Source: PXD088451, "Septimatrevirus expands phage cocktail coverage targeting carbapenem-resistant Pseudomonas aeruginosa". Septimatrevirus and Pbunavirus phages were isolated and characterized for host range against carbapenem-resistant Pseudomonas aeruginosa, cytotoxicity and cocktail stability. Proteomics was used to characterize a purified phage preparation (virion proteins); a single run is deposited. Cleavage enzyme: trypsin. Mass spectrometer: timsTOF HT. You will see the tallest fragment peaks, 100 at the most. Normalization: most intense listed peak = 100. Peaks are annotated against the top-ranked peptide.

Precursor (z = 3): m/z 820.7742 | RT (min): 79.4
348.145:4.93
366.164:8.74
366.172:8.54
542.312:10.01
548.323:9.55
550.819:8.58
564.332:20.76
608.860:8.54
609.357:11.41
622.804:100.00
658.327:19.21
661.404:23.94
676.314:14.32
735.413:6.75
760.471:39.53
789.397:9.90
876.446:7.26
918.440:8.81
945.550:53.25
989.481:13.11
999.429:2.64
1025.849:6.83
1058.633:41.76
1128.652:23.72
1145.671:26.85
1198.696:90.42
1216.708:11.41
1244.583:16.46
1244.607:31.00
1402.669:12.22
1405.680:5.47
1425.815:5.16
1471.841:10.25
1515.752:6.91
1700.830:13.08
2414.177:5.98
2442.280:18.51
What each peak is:
b5	548.323
b11-H2O++	564.332
b12++	608.860
b12++ 13C	609.357
y12++	622.804
y13++	658.327
b6	661.404
y6	676.314
b7	760.471
y7	789.397
y8	918.440
b9	945.550
y9	989.481
b10	1058.633
b11-NH3	1128.652
b11	1145.671
b12-H2O	1198.696
b12	1216.708
y12	1244.607
y14	1402.669
b15	1471.841
y15	1515.752
y17	1700.830
Candidate sequences: {"LHSPLLVGQLSAPASAELDDELGK": 0.90}
Chemical formula: C108H178N28O37; Mass error: +4.1 ppm; Bonds covered: 11 of 23; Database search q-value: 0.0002; Observed mass: 2459.301 Da; Residues whose order the peaks leave open: L1-L5, G8-Q9, P13-S15, D19-K24